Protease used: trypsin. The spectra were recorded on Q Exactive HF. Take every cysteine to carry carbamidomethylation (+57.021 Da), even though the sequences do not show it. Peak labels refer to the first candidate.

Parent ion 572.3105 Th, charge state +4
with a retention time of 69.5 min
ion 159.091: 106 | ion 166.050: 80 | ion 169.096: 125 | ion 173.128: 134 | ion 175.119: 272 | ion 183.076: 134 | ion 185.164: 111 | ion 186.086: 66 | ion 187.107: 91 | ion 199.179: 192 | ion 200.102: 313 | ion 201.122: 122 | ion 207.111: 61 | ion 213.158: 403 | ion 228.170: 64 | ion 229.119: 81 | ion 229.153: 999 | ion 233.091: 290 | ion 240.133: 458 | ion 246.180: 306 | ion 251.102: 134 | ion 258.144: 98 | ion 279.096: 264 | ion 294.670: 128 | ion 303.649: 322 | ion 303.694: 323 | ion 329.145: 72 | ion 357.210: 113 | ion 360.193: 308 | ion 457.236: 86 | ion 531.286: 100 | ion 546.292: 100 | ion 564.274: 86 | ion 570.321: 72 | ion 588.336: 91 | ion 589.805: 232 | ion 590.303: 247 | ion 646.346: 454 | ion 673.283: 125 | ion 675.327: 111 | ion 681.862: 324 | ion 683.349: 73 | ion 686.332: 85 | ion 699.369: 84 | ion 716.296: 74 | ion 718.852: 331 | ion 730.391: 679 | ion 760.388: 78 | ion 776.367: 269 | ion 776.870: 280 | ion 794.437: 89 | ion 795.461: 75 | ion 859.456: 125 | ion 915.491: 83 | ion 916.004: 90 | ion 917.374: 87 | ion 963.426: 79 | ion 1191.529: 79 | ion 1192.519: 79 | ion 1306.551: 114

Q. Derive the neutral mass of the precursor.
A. Applying (m/z − 1.00728) × 4 yields 2285.213 Da.

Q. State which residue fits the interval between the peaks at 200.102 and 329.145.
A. gap=129.043; residue=glutamate (E); residue mass=129.043

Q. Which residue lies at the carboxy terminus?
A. Arginine (R)

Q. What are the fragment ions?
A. 175.119 y(1) | 588.336 y(4) | 294.670 y(4)++ | 546.292 y(8)++ | 589.805 y(9)++ | 646.346 y(10)++ | 681.862 y(11)++ | 730.391 y(12)++ | 794.437 y(13)++ | 915.491 y(15)++ | 200.102 b(2) | 329.145 b(3) | 457.236 b(4) | 570.321 b(5) | 699.369 b(6) | 686.332 y(5)-NH3 | 183.076 b(2)-NH3 | 159.091 imm(W) | 590.303 y(9)++ isotope

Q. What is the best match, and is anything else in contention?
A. AQEKIEKPALSFLQDAWRR
ID confidence: fairly confident, 90%

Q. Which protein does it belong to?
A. ABC transporter permease (IGS65_006540, A0AAX1K0T4), residues 18 to 36.

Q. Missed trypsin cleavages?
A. 2 in total, after K4 and R18.

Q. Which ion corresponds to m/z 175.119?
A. The ion observed at m/z 175.119 is y(1). It represents the last residue (R), charge 1+.

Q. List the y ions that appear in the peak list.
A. y1, y4, y8, y9, y10, y11, y12, y13 and y15.